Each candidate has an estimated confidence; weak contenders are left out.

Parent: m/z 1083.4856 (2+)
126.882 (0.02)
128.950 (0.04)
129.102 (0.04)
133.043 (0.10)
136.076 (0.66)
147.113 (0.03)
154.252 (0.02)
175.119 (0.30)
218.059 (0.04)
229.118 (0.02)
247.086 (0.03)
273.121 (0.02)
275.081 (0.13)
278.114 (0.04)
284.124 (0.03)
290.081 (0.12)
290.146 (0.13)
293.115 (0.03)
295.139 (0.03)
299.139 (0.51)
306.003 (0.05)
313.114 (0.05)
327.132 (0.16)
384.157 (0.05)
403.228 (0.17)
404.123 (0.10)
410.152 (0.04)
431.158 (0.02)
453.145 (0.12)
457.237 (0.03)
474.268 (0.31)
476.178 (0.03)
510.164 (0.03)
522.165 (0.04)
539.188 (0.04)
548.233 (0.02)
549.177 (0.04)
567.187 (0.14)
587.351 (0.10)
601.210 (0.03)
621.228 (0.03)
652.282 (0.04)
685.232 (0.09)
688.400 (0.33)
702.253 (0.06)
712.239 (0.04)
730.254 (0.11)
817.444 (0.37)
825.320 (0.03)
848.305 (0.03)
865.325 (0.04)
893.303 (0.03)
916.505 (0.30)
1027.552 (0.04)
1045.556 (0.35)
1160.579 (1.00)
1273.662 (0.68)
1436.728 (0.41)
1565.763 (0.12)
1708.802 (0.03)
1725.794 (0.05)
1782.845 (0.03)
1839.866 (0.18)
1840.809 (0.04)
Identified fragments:
175.12 → y1
290.15 → y2
403.23 → y3
474.27 → y4
587.35 → y5
688.40 → y6
817.44 → y7
916.51 → y8
1045.56 → y9
1160.58 → y10
1273.66 → y11
1436.73 → y12
1565.76 → y13
1725.79 → y14
1782.85 → y15
1839.87 → y16
327.13 → b2
384.16 → b3
601.21 → b5
730.25 → b6
893.30 → b7
273.12 → y2-NH3
457.24 → y4-NH3
1027.55 → y9-H2O
1708.80 → y14-NH3
712.24 → b6-H2O
299.14 → a2
702.25 → a6
865.33 → a7
218.06 → int(GC[Carbamidomethyl])
229.12 → int(ID)
275.08 → int(GGC[Carbamidomethyl])
278.11 → int(YGG)
290.08 → int(C[Carbamidomethyl]E)
293.12 → int(EY)
404.12 → int(GGC[Carbamidomethyl]E)
453.15 → int(C[Carbamidomethyl]EY)
510.16 → int(GC[Carbamidomethyl]EY)
133.04 → C(cam) immonium
136.08 → Y immonium
Plausible peptides:
1. YYGGC[Carbamidomethyl]EYIDEVETLAIDR | very strong, 99%
Molecular formula: C95H140N22O34S; Explained intensity: 89%; Cleavages seen: 16 of 17; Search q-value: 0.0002; Organism: Clostridioides difficile; Precursor neutral mass: 2164.957 Da

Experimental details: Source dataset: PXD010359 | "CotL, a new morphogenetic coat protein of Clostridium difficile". The sample was sourced from Clostridioides difficile 630. The digest was prepared with trypsin. Setup: Q Exactive HF, HCD.